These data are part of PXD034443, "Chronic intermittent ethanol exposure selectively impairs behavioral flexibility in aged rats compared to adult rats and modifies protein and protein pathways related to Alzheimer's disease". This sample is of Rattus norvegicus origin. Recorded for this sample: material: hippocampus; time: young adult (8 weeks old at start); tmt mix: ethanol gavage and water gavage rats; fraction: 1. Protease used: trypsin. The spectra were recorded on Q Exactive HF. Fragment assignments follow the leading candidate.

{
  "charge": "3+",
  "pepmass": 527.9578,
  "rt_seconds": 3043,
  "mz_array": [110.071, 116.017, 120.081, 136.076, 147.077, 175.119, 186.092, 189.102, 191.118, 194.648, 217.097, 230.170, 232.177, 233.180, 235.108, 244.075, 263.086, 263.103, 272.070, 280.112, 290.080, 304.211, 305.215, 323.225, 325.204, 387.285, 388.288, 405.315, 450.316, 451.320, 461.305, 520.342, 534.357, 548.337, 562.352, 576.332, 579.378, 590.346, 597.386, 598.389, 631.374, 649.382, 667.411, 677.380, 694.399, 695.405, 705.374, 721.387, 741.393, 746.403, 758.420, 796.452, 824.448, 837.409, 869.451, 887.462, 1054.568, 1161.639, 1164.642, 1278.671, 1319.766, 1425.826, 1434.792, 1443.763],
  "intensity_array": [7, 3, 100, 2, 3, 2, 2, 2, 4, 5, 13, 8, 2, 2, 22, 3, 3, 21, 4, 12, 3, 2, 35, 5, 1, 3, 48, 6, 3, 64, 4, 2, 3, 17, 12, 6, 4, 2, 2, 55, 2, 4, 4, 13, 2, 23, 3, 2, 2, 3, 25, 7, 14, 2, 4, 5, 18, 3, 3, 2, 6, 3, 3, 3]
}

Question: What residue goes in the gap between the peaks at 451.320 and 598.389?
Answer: The match is phenylalanine (F): gap 147.069, residue mass 147.068.

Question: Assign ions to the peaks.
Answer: {"y1+": 451.32, "y2+": 598.39, "y3+": 758.42, "y4+": 887.46, "y5+": 1319.77, "y6+": 1434.79, "b2+": 263.10, "b3+": 695.41, "b4+": 824.45, "y3-NH3+": 741.39, "y4-H2O+": 869.45, "a2+": 235.11, "a3+": 667.41, "a4+": 796.45, "EC[Carbamidomethyl]-H2O internal": 272.07, "EC[Carbamidomethyl] internal": 290.08, "DK[TMTpro]-CO internal": 520.34, "K[TMTpro]E-CO internal": 534.36, "DK[TMTpro] internal": 548.34, "K[TMTpro]E internal": 562.35, "DK[TMTpro]E internal": 677.38, "DK[TMTpro]EC[Carbamidomethyl] internal": 837.41, "imm F": 120.08, "intact tag": 305.22}

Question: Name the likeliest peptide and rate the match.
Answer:
  FDK[TMTpro]EC[Carbamidomethyl]FK[TMTpro], probability 99%

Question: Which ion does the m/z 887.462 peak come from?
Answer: The peak at m/z 887.462 is y4+: the last 4 residues (ECFK), charge 1+.

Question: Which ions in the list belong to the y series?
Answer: y1, y2, y3, y4, y5 and y6.

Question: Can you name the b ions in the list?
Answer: b2, b3 and b4.

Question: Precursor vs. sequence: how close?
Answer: With a calculated m/z of 527.9579, the error comes to -0.1 ppm.